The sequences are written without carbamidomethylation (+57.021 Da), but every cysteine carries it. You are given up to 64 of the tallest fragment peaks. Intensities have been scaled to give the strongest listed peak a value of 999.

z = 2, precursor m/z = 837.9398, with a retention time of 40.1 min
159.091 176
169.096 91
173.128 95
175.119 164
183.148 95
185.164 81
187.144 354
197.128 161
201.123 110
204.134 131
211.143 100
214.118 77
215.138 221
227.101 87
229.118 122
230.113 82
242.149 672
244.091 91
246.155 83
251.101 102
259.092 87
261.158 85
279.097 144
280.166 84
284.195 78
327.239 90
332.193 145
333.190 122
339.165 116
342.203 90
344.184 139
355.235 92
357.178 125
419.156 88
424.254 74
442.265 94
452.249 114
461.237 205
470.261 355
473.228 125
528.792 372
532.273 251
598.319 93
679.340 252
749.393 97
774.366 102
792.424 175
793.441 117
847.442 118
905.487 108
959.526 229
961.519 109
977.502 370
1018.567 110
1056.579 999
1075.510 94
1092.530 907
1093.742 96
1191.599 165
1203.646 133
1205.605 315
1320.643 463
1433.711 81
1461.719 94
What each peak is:
m/z 204.13: y2
m/z 332.19: y3
m/z 461.24: y4
m/z 532.27: y5
m/z 679.34: y6
m/z 792.42: y7
m/z 977.50: y9
m/z 1092.53: y10
m/z 1205.61: y11
m/z 1320.64: y12
m/z 1433.71: y13
m/z 242.15: b3
m/z 355.24: b4
m/z 470.26: b5
m/z 1075.51: y10-NH3
m/z 452.25: b5-H2O
m/z 327.24: a4
m/z 442.27: a5
m/z 201.12: internal LD-CO
m/z 229.12: internal LD
m/z 261.16: internal IF
m/z 284.20: internal GLL
m/z 342.20: internal LLD
Peptide call: AGLLDIN(deam)GQIFAEQGK (99%)
Modifications: deamidation on N7
Measured neutral mass: 1673.865 Da
Residues whose order the peaks leave open: A1-L3, G8-Q9, G15-K16

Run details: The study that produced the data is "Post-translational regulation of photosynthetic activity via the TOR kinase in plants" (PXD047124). This one is from Nicotiana benthamiana. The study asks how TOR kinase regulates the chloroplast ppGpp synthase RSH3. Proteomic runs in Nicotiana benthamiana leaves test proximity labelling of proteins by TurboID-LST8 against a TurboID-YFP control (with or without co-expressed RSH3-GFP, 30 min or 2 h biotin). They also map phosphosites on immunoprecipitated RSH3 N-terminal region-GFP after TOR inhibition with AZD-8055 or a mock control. Sample details: material: leaf; treatment: biotin labelling; time: 2 h; extract: streptavidin enrichment of biotinylated proteins. Peptides were produced with trypsin as the protease. Spectra were acquired by HCD fragmentation; the instrument was Q Exactive.